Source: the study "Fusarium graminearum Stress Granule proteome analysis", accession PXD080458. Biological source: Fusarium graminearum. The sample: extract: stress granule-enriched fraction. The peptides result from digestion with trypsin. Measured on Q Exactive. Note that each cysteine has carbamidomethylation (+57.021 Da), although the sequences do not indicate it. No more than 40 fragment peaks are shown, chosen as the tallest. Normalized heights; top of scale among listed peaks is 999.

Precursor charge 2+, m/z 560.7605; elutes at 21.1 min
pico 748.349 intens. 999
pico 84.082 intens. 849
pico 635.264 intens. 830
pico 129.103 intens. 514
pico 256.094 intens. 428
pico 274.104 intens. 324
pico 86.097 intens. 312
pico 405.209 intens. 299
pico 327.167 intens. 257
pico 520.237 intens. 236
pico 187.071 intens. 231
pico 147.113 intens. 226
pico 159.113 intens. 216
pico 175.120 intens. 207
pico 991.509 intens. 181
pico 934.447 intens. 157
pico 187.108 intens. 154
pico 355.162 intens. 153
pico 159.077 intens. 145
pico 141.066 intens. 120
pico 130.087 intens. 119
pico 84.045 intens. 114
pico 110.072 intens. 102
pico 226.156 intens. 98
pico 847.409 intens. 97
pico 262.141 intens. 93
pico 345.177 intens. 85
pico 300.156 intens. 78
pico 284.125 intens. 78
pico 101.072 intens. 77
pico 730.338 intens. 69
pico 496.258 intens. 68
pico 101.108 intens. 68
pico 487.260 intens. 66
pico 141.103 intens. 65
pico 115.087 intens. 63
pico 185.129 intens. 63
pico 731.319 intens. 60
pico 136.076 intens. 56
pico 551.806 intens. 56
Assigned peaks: y1 +R at 175.12, y3 +TE at 405.21, y4 +D at 520.24, y5 +N[Deamidated] at 635.26, y6 +L at 748.35, y7 +V at 847.41, y8 +S at 934.45, b2 +AD at 187.07, b3 +S at 274.10, y6-H2O at 730.34, y6-NH3 at 731.32, b3-H2O at 256.09, b4-H2O at 355.16, a2 at 159.08, int. SV-CO at 159.11, int. SV at 187.11, Imm-E-H2O at 84.05, Imm-L/I at 86.10
Suggested sequence: ADSVLN[Deamidated]DTER
Estimated probability: 0.99
Mods: deamidation on N6
Theoretical neutral mass: 1119.5044 Da
Matched intensity: 60%
Bond coverage: 7 of 9
Taxon: Gibberella zeae
Measured neutral mass: 1119.506 Da